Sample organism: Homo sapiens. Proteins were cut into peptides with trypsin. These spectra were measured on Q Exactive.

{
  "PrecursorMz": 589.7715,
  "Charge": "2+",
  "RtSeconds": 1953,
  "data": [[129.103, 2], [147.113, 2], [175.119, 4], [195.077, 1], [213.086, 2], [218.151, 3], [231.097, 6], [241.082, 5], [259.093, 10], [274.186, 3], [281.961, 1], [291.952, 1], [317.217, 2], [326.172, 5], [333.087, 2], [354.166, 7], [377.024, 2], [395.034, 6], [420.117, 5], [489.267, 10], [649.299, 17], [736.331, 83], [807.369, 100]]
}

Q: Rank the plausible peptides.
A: EEIASC[+57.0215]GDVAK
Reliability: secure, 99%
Also possible: -

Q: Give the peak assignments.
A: 129.103 y1-H2O, 147.113 y1, 218.151 y2, 231.097 a2, 241.082 b2-H2O, 259.093 b2, 317.217 y3, 333.087 internal C[+57.0215]GD, 354.166 b3-H2O, 420.117 internal SC[+57.0215]GD, 489.267 y5, 649.299 y6, 736.331 y7, 807.369 y8